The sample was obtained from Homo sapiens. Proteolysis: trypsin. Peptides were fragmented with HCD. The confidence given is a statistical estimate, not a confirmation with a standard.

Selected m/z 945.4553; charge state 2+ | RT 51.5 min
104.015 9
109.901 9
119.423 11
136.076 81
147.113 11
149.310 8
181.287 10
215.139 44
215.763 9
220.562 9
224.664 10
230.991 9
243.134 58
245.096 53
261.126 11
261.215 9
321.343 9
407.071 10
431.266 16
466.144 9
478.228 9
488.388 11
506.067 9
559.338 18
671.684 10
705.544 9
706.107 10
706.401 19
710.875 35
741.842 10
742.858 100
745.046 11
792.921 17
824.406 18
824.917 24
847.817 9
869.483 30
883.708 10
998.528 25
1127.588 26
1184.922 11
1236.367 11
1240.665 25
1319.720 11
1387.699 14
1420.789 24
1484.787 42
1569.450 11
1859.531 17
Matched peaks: {"136.076": "imm Y", "147.113": "y1", "215.139": "a2", "243.134": "b2", "431.266": "y4", "706.401": "y6", "742.858": "y12^2", "824.406": "y13^2"}
Possible sequences:
- ELYPM(+15.99)IEEYFQGQVK (0.90)
Chemical formula: C87H128N18O27S; Calculated monoisotopic mass: 1888.8917 Da; Precursor error: +2.3 ppm; Share of listed intensity explained: 36%; Bond coverage: 5 of 14; Precursor neutral mass: 1888.896 Da